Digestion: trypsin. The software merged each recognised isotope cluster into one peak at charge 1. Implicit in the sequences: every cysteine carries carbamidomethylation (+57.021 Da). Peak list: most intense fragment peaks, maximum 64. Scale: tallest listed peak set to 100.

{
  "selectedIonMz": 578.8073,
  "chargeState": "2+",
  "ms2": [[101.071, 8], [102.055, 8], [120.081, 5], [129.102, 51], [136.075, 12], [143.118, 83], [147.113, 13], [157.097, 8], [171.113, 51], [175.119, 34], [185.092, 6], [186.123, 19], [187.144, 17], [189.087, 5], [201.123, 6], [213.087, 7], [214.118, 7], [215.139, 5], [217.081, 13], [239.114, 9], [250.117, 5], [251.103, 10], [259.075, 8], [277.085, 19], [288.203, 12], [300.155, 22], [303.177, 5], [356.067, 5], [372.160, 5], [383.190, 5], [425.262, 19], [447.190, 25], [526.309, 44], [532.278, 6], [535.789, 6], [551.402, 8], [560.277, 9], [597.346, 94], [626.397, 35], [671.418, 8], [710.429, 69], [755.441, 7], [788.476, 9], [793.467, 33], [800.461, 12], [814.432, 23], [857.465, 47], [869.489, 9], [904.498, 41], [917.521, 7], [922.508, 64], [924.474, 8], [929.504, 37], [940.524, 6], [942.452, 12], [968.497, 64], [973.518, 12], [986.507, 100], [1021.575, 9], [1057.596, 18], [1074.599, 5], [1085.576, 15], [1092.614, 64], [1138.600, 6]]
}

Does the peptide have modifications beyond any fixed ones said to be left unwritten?
Modified: yes (oxidation on M4).

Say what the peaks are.
y1 +R (175.119), y2 +L (288.203), y3 +H (425.262), y4 +T (526.309), y5 +A (597.346), y6 +I (710.429), y7 +M[Oxidation] (857.465), y8 +E (986.507), y9 +V (1085.576), b2 +AV (171.113), b3 +E (300.155), b4 +M[Oxidation] (447.190), b5 +I (560.277), y7-CH4SO (793.467), y8-CH4SO (922.508), y8-H2O (968.497), y9-CH4SO (1021.575), b4-CH4SO (383.190), a2 (143.118), a5 (532.278), internal TH (239.114), internal EM[Oxidation]-H2O (259.075), internal EM[Oxidation] (277.085), E immonium (102.055)

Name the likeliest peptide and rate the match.
AVEM[Oxidation]IATHLR (0.90)

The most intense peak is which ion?
Ion: y8. m/z: 986.507. Corresponds to the last 8 residues (EMIATHLR), charge 1+.

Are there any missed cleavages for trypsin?
No.

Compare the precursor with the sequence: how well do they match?
Theory gives m/z 578.8108; the error is then -6.0 ppm.

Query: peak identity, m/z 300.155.
That's b3 at m/z 300.155, in other words the first 3 residues (AVE), charge 1+.